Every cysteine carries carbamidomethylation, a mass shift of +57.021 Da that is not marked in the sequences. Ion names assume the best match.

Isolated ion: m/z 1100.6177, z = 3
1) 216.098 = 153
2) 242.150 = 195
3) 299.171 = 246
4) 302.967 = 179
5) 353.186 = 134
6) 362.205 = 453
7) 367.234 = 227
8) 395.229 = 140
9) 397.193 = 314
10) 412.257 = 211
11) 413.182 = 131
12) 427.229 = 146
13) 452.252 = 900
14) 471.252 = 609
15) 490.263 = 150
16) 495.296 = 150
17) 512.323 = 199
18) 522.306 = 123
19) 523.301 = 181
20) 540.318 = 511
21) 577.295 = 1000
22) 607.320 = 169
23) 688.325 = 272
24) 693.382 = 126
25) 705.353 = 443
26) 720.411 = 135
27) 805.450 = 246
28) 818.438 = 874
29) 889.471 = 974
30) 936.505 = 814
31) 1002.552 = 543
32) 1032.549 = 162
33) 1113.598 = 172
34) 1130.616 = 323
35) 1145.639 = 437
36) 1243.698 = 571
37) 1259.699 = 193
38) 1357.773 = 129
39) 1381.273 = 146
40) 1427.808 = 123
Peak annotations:
mz,ion
216.098,internal QS
242.150,internal LQ
299.171,b3
353.186,y6++
362.205,y3
395.229,b4-NH3
397.193,internal PPAM
412.257,b4
452.252,b5-NH3
490.263,y4
522.306,b6-H2O
540.318,b6
577.295,y5
688.325,y6-NH3
705.353,y6
805.450,b9
818.438,y7
889.471,y8
936.505,b10
1002.552,y9
1113.598,y10-NH3
1130.616,y10
1243.698,y11
1259.699,b13
1427.808,y13
Potential peptides:
1. QGLLGAPPAMPLLSGPALSTALLQLALQSQSQK 0.99
Chemical formula: C147H251N39O44S
Calculated monoisotopic mass: 3298.8323 Da
Precursor error: -0.3 ppm
Share of listed intensity explained: 76%
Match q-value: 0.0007
Observed mass: 3298.831 Da
Order taken from the database: Q1-L3, G5-A6, P7-A9, P11-L13, S14-T20, A21-L22, S31-K33

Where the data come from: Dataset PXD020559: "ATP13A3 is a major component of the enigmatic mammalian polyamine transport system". Material from Cricetulus griseus was analysed. Conditions of this sample: strain: CHO cells; material: cells; extract: membrane fraction. Protein cleavage by trypsin. Source instrument: Q Exactive HF. Fragment m/z values are singly charged equivalents where a charge could be assigned, and as recorded otherwise.